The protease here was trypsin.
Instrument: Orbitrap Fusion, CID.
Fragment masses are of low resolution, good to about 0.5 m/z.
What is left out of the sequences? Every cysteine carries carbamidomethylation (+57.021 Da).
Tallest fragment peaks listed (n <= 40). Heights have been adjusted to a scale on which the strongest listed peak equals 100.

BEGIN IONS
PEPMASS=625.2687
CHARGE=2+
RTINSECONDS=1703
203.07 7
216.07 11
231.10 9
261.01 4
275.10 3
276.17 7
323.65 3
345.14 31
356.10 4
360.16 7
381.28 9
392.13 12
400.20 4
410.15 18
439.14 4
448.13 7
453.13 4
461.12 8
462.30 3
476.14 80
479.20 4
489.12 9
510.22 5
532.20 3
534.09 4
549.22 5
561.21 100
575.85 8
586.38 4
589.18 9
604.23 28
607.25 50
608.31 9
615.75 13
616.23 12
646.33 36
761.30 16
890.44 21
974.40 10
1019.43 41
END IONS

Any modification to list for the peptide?
No, none.

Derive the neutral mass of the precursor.
The expression (m/z − 1.00728) × 2 evaluates to 1248.523 Da.

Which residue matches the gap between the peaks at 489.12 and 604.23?
The gap amounts to 115.11; the matching residue is aspartate (D) at residue mass 115.03.

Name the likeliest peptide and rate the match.
1. VMEEDPSGETR [99%]

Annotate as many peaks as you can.
y2 at 276.17 | y5 at 549.22 | y5^2 at 275.10 | y6 at 646.33 | y6^2 at 323.65 | y7 at 761.30 | y7^2 at 381.28 | y8 at 890.44 | y9 at 1019.43 | y9^2 at 510.22 | y10^2 at 575.85 | b2 at 231.10 | b3 at 360.16 | b4 at 489.12 | b5 at 604.23 | b9 at 974.40 | y5-NH3 at 532.20 | a2 at 203.07 | a4 at 461.12 | parent-H2O^2 at 616.23